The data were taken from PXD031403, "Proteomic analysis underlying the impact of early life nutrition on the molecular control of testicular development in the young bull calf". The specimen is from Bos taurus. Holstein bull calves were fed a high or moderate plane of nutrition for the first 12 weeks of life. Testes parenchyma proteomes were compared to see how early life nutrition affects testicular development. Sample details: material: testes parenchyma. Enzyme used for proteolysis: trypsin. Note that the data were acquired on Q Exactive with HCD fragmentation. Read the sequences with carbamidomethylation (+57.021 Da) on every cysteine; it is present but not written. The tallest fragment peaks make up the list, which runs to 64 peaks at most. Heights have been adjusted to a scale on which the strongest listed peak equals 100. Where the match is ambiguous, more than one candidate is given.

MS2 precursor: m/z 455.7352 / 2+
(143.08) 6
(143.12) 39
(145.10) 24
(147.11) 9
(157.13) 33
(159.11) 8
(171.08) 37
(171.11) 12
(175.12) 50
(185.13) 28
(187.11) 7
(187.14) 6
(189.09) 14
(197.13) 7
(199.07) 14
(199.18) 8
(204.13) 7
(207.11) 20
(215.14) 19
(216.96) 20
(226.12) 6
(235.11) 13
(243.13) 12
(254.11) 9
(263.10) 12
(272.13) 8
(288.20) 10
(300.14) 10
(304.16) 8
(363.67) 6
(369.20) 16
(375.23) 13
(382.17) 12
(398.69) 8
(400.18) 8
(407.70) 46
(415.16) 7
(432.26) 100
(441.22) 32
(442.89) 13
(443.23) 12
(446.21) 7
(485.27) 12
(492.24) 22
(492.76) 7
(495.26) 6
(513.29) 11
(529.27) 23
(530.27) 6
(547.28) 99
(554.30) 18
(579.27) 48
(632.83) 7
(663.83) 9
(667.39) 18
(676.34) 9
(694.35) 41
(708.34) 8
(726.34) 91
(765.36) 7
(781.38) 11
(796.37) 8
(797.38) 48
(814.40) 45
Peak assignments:
  726.34 y(6)
  175.12 y(1)
  579.27 y(5)
  797.38 y(7)
  157.13 a(2)
  185.13 b(2)
  492.24 y(4)
  708.34 y(6)-H2O
  304.16 y(2)
  363.67 y(6)++
Peptide: LAFSSTER
Match confidence: secure
PTMs: none
Chemical formula: C39H63N11O14
Calculated mass: 909.4556 Da
Explained intensity: 26%
Protein: Mitochondrial-processing peptidase subunit alpha (PMPCA, Q0P5M8)
Location: 115-122
Taxon: Bos taurus
Observed mass: 909.456 Da
Residues whose order the peaks leave open: S5-T6
Likely interfering peptide: ESFDGSIR, charge 2, m/z 455.72; its peaks: y(2) 288.20, y(3) 375.23, y(4) 432.26, y(5) 547.28, y(6) 694.35, y(7) 781.38